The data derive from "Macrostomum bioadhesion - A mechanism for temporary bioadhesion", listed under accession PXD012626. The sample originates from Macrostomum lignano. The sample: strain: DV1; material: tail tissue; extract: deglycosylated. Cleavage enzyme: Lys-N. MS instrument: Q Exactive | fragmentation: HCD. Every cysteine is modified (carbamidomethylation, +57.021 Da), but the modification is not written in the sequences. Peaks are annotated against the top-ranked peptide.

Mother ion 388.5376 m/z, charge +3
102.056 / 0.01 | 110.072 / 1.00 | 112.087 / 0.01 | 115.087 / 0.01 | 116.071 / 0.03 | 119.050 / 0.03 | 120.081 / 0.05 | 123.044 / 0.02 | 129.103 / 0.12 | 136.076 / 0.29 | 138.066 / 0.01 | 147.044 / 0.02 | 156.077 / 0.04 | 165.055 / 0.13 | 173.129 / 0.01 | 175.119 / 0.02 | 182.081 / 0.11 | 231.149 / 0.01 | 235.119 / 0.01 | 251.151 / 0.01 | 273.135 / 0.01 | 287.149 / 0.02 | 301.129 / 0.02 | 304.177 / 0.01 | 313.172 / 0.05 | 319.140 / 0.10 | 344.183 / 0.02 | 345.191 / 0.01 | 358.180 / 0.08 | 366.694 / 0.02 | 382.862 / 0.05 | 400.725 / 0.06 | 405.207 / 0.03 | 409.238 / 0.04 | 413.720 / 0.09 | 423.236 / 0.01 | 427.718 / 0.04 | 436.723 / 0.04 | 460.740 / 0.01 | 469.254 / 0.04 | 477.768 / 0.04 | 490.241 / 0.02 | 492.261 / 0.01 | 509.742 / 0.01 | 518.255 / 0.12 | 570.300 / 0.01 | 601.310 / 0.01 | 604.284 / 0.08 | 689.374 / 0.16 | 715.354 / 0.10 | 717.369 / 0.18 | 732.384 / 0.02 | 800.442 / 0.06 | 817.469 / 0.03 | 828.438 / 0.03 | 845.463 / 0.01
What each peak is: [(182.081, "y(1)"), (319.140, "y(2)"), (518.255, "y(8)^2+"), (732.384, "b(6)"), (366.694, "b(6)^2+"), (845.463, "b(7)"), (423.236, "b(7)^2+"), (301.129, "y(2)-18"), (509.742, "y(8)-17^2+"), (601.310, "b(5)-17"), (715.354, "b(6)-17"), (358.180, "b(6)-17^2+"), (828.438, "b(7)-17"), (817.469, "a(7)"), (382.862, "precursor-17^3+"), (251.151, "int. LH"), (304.177, "int. FR"), (490.241, "int. FRGE"), (102.056, "Imm-E"), (110.072, "Imm-H"), (112.087, "Imm-R-17"), (120.081, "Imm-F"), (136.076, "Imm-Y")]
Putative IDs:
1. KFRGENLHY - 99%
Mods: none; Chemical formula: C53H78N16O14; Calculated mass: 1162.5883 Da; Error: +2.3 ppm; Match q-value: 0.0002; Neutral mass: 1162.591 Da; Order not fixed by the main ion series: F2-N6